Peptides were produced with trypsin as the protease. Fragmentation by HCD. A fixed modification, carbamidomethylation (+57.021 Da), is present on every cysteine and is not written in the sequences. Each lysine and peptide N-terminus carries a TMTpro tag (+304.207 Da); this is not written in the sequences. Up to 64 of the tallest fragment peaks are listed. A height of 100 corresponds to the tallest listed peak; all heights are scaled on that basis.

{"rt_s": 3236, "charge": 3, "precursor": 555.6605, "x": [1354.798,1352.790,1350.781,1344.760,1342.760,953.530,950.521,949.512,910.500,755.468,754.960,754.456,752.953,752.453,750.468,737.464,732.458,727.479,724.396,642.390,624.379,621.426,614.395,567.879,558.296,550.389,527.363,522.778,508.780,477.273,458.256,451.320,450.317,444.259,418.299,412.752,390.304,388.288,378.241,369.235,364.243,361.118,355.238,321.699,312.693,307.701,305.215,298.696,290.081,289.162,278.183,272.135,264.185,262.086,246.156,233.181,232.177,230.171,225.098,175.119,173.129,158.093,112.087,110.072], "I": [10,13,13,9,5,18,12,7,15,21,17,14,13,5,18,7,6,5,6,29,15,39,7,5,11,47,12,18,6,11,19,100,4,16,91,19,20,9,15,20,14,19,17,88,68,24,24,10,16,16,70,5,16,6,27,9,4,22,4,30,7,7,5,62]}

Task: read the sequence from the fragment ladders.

The neutral mass calculated from the precursor m/z 555.6605 and charge 3+ is 1663.960 Da.

Beginning at water plus a proton (19.018), read the y ions from the C-terminus:
y1 451.320: +432.302 = K(+304.21)
y2 550.389: +99.069 = V
y3 621.426: +71.037 = A
y4 750.468: +129.042 = E
y5 910.500: +160.032 = C(+57.02)
Remaining mass between the last y ion and MH+: 754.47 = a gap, left open

Series: b; read from: N-terminus; start: a proton (1.007):
b1 418.299: +417.292 = L/I with the terminal +304.21
b3 642.390: +224.091 = a gap consistent with H + S
b4 755.468: +113.078 = L/I

That gives L[224.091]LCEAVK; these steps do not settle the rest. Read L as L or I.

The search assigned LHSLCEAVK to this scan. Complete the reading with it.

224.091: HS, 224.091 by calculation
Whole peptide: calculated 1663.958 Da, measured 1663.960.

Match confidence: confident, 99%
Ions assigned: 451.32: y1+ | 550.39: y2+ | 621.43: y3+ | 750.47: y4+ | 910.50: y5+ | 418.30: b1+ | 278.18: b2++ | 642.39: b3+ | 321.70: b3++ | 755.47: b4+ | 378.24: b4++ | 458.26: b5++ | 522.78: b6++ | 558.30: b7++ | 732.46: y4-H2O+ | 624.38: b3-H2O+ | 312.69: b3-H2O++ | 737.46: b4-H2O+ | 369.24: b4-H2O++ | 390.30: a1+ | 527.36: a2+ | 614.40: a3+ | 727.48: a4+ | 225.10: int HS | 262.09: int CE-CO | 290.08: int CE | 361.12: int CEA | 110.07: Imm-H | 305.22: tag ion